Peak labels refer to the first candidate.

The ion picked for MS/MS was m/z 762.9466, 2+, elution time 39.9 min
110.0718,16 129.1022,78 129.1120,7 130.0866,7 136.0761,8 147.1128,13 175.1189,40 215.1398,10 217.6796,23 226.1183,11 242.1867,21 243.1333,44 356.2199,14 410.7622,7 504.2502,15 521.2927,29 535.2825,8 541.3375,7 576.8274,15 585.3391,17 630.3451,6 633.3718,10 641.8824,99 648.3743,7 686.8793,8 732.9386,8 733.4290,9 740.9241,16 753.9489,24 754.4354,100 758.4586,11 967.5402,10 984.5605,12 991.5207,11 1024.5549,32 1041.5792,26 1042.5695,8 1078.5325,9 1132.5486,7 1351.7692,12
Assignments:
175.1189 y1
758.4586 y6
984.5605 y8
1041.5792 y9
521.2927 y9++
585.3391 y10++
641.8824 y11++
243.1333 b2
356.2199 b3
541.3375 b5
967.5402 y8-NH3
1024.5549 y9-NH3
576.8274 y10-NH3++
633.3718 y11-NH3++
215.1398 a2
753.9489 prec-H2O++
754.4354 prec-NH3++
242.1867 LK internal
129.1120 Imm-R
Best match: IELKGPENTLRVR, probability 99%
Modified residues: none
Calculated monoisotopic mass: 1523.8784 Da
Mass error: +0.2 ppm
Share of listed intensity explained: 65%
Bond coverage: 6 of 12
Source protein: E3 ubiquitin-protein ligase MYCBP2 (Mycbp2, Q7TPH6)
Residues: 3924-3936
Protein's organism: Mus musculus
Measured neutral mass: 1523.879 Da
Stretches of unproven order: I1-E2, P6-E7, N8-V12

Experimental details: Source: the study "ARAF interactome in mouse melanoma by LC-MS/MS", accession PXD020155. The sample comes from Mus musculus. Experimental condition: strain: NRAS-mutated mouse melanoma cells; material: cultured melanoma cells; medium: HAM F-12 with 10% fetal bovine serum; extract: anti-ARAF immunoprecipitation, on-bead tryptic digest. enzyme=trypsin. MS/MS on Q Exactive HF-X, fragmentation by HCD.